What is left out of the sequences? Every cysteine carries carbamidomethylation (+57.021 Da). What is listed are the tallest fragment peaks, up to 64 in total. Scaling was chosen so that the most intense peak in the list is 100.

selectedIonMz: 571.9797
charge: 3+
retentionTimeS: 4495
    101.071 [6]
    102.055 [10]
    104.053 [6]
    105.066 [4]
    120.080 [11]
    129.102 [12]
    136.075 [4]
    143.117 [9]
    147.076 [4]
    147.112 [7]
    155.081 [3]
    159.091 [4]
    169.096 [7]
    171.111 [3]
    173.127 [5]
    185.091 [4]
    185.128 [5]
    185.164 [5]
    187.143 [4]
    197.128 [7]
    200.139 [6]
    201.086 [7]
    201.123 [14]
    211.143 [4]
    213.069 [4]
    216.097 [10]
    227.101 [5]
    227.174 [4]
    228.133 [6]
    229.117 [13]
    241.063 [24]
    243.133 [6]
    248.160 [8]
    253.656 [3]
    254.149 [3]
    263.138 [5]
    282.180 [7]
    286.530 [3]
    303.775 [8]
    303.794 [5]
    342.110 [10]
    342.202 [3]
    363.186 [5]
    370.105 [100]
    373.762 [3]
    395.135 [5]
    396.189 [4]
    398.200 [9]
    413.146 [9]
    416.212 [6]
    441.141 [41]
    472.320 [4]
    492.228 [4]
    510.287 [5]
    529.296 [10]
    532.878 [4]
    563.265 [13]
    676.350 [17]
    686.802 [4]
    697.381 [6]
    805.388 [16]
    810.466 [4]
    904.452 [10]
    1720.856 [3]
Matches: {"SQSLLPAIVELAEDTK": 0.99}
Elemental formula: C75H128N18O27; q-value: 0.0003; Protein match: Serine/threonine-protein phosphatase 2A 65 kDa regulatory subunit A alpha isoform-like (LOC116298252, A0A6P8IC47); Precursor neutral mass: 1712.917 Da
Fragment matches:
immonium Q: 101.071
immonium E: 102.055
y1-18: 129.102
y1: 147.112
b2: 216.097
y2: 248.160
int. LPA: 282.180
int. IVE: 342.202
y3: 363.186
b4-18: 398.200
b4: 416.212
y4: 492.228
int. PAIVE: 510.287
b5: 529.296
y5: 563.265
y6: 676.350
b7: 697.381
y7: 805.388
b8: 810.466
y8: 904.452

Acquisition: The sample was obtained from Actinia fragacea. The sample: extract: SDT buffer protein extract, trypsin digest. Proteolytic enzyme: trypsin. Fragmentation was carried out by HCD, with Q Exactive HF as the instrument.